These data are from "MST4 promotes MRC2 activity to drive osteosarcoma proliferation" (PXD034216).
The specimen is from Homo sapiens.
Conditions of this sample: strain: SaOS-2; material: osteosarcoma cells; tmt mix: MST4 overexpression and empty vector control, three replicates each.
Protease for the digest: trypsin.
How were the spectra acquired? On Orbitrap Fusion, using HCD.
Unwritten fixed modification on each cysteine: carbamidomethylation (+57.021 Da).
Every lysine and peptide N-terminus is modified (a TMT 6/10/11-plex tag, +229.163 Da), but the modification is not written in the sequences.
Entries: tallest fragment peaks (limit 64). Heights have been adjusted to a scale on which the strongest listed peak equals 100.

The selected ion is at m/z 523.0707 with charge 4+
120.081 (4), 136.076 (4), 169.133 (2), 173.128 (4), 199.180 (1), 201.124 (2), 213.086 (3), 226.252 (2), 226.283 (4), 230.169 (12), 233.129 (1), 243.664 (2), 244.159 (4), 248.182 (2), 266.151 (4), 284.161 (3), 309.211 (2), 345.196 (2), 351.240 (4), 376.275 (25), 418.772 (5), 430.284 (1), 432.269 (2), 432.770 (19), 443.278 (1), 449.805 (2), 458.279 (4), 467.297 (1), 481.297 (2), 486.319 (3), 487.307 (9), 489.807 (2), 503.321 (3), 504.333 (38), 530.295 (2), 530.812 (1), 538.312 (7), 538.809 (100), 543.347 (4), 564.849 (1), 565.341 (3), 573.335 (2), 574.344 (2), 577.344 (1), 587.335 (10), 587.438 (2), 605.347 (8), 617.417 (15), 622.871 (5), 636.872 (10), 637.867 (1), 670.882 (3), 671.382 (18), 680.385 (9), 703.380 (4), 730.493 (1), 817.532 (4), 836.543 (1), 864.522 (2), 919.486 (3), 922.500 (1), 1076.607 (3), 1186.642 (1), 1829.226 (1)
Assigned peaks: immonium Y = 136.076, internal SI-28 = 173.128, internal SI = 201.124, internal PD = 213.086, tag ion = 230.169, y2-17^2 = 244.159, internal PVS-18 = 266.151, internal PVS = 284.161, y3^2 = 309.211, b2^2 = 351.240, y1 = 376.275, b3^2 = 432.770, y6-18^2 = 449.805, b4^2 = 481.297, y2-18 = 486.319, y2-17 = 487.307, y2 = 504.333, b5-17^2 = 530.295, b5^2 = 538.809, y8^2 = 564.849, b6^2 = 587.335, y3 = 617.417, b7^2 = 636.872, b8-18^2 = 671.382, b8^2 = 680.385, y4 = 730.493, y5 = 817.532, a3 = 836.543, b3 = 864.522, b5 = 1076.607
Best match: KNYPDPVSIIQK - 0.99
Modified residues: only the fixed ones; Calculated mass: 2088.2552 Da; Mass error: -0.7 ppm; Bonds covered: 10 of 11; Source protein: Isoleucine--tRNA ligase, cytoplasmic (IARS1, P41252); Residues: 606-617; Neutral mass: 2088.254 Da